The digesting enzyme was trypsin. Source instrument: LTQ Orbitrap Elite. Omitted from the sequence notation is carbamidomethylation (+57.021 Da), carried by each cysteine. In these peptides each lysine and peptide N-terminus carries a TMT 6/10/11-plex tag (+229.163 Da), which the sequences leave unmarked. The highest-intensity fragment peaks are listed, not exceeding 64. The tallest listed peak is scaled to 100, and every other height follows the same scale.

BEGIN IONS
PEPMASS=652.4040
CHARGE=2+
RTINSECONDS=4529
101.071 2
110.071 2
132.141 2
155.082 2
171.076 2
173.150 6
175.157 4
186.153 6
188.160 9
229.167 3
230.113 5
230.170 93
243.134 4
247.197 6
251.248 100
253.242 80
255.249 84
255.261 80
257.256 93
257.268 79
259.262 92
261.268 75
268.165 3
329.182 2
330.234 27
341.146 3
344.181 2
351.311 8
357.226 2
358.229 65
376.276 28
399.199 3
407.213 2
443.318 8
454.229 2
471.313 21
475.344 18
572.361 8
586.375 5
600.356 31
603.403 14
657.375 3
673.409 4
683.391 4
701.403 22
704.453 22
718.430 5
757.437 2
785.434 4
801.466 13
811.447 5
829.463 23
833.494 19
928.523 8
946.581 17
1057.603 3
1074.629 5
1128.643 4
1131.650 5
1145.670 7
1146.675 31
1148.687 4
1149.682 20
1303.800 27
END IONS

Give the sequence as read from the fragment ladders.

The 2+ precursor ion, m/z 652.4040, has neutral mass 1302.793 Da.

Take water plus a proton (19.018) as the start and read the y series from the C-terminus:
y1 376.276: +357.258 = K(+229.16)
y2 475.344: +99.068 = V
y3 603.403: +128.059 = Q
y4 704.453: +101.050 = T
y5 833.494: +129.041 = E
y6 946.581: +113.087 = L/I
Spacing between the final y ion and MH+: 357.22 = Q with the terminal +229.16

Start at 1.007 (a proton) and follow the b series from the N-terminus:
b1 358.229: +357.222 = Q with the terminal +229.16
b2 471.313: +113.084 = L/I
b3 600.356: +129.043 = E
b4 701.403: +101.047 = T
b5 829.463: +128.060 = Q
b6 928.523: +99.060 = V
How far from the last b ion to MH+ minus water? 357.27 = K(+229.16)

The peptide matched here is QIETQVK; its mass is calculated as 1302.791 Da. The mass differences alone cannot distinguish L from I.

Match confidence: high
Interpreted peaks:
- imm. Q, 101.071
- tag ion, 230.170
- internal-TQV, 329.182
- a1, 330.234
- internal-IET, 344.181
- b1, 358.229
- y1, 376.276
- a2, 443.318
- b2, 471.313
- y2, 475.344
- a3, 572.361
- y3-NH3, 586.375
- b3, 600.356
- y3, 603.403
- a4, 673.409
- b4-H2O, 683.391
- b4, 701.403
- y4, 704.453
- a5, 801.466
- b5-H2O, 811.447
- b5, 829.463
- y5, 833.494
- b6, 928.523
- y6, 946.581
- p, 1303.800